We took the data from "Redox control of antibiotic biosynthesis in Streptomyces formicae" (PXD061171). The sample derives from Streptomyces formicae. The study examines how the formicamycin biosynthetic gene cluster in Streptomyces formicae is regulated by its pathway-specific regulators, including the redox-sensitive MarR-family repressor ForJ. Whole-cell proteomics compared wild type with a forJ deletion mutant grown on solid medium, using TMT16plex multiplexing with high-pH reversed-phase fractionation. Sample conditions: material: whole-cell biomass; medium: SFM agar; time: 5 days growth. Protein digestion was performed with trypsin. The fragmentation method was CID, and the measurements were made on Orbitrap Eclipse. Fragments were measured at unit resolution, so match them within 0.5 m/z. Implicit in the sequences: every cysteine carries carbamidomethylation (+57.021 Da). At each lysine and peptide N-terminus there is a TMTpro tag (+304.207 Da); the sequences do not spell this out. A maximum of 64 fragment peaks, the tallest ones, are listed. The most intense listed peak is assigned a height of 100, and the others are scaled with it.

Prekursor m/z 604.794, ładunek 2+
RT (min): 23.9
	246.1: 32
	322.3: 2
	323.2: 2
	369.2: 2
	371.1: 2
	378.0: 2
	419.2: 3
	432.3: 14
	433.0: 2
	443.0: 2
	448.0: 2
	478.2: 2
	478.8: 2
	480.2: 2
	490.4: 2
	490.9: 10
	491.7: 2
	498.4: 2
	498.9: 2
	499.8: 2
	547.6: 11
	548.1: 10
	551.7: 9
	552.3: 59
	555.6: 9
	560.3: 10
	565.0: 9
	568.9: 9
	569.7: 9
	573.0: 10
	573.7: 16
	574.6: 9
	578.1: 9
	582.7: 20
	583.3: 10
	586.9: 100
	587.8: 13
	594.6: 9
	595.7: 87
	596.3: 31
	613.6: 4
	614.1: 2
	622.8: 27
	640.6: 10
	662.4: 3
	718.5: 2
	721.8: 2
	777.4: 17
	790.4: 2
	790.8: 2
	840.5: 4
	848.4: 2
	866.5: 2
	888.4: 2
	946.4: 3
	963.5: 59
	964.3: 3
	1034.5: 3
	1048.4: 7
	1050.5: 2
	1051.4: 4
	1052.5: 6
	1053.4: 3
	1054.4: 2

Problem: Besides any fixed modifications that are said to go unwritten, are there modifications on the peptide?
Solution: Modifications to report: none.

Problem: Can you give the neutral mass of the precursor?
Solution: Subtract 1.00728 from the m/z and multiply the result by 2: 1207.573 Da.

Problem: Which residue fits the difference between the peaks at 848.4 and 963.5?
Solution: A gap of 115.1 fits aspartate (D), residue mass 115.0.

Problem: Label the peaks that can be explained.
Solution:
246.1: y2
419.2: b1
432.3: y4
595.7: p-H2O^2+
662.4: b4
777.4: b5
848.4: b6
946.4: b7-NH3
963.5: b7
964.3: b7 isotope
1034.5: b8

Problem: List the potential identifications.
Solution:
* NGGEDADAR, probability 0.99

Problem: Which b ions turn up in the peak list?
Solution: b1, b4, b5, b6, b7 and b8.

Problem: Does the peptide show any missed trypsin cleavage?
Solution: Zero missed sites.

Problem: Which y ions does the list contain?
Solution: y2 and y4.

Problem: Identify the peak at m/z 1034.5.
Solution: The annotation at m/z 1034.5 is b8, which stands for the first 8 residues (NGGEDADA), charge 1+.